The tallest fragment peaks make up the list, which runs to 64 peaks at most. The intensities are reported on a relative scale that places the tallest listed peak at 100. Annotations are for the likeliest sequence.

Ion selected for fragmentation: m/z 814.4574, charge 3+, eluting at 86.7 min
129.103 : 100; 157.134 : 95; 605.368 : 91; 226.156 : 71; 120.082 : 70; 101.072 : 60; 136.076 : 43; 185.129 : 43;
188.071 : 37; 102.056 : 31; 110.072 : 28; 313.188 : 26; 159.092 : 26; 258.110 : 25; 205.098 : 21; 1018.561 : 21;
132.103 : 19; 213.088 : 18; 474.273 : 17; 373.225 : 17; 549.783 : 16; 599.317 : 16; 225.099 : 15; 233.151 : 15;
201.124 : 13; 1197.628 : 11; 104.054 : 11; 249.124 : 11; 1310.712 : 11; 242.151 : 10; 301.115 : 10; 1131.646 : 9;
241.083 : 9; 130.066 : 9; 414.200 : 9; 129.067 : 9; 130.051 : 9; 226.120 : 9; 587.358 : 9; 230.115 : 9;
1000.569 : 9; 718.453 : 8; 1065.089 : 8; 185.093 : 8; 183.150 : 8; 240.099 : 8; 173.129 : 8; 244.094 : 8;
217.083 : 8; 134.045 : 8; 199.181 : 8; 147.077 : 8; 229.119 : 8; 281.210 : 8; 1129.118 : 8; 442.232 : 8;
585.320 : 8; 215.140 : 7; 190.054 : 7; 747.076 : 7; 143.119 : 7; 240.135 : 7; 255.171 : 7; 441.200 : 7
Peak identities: 132.10 -> y1, 233.15 -> y2, 605.37 -> y5, 718.45 -> y6, 1018.56 -> y9, 1131.65 -> y10, 1000.57 -> y18++, 1065.09 -> y19++, 1129.12 -> y20++, 185.13 -> b2, 313.19 -> b3, 442.23 -> b4, 549.78 -> b10++, 1197.63 -> b11, 599.32 -> b11++, 1310.71 -> b12, 215.14 -> y2-H2O, 587.36 -> y5-H2O, 157.13 -> a2, 301.12 -> int(GDQ), 373.23 -> int(PKF), 414.20 -> int(LGDQ), 474.27 -> int(PKFT), 101.07 -> imm Q, 102.06 -> imm E, 120.08 -> imm F
Peptide: AIQESGVERQVLLGDQIPKFTI (confidence 99%)
Calculated mass: 2440.3326 Da
Mass error: +7.3 ppm
Backbone bonds with an ion: 11 of 21
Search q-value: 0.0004
Neutral mass: 2440.350 Da
Stretches of unproven order: A1-I2, S5-Q10, G14-Q16, P18-F20

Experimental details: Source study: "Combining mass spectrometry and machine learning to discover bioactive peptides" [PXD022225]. The biological source of the sample is Mus musculus. Experimental condition: material: brain; strain: C57BL/KS; genotype: Lepr db/+; health: lean control; time: age 15 weeks. The analysis was done without digesting the sample with a protease. Precursors were fragmented using HCD.